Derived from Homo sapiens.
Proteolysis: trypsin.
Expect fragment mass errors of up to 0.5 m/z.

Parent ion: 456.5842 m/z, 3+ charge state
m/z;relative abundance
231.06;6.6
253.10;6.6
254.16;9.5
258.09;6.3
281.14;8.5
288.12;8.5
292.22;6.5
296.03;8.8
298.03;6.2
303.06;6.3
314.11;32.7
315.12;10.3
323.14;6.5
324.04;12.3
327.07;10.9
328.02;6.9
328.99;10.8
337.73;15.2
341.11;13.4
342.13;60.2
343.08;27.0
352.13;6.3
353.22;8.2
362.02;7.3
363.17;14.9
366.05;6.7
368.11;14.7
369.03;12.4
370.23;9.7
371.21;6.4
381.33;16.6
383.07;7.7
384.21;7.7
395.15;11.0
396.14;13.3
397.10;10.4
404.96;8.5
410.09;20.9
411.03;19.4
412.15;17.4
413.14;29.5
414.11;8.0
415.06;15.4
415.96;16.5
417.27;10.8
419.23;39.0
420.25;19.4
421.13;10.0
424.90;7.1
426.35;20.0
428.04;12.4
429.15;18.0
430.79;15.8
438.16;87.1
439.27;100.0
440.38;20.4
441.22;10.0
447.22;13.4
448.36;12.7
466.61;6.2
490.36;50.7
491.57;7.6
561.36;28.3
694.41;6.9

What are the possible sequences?
YKDSLSLAAMIR - confident

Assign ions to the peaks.
288.12 = y2, 292.22 = b2, 337.73 = y6²⁺, 381.33 = y7²⁺, 419.23 = y3, 438.16 = y8²⁺, 490.36 = y4, 561.36 = y5, 694.41 = b6

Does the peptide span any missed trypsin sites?
1: after K2.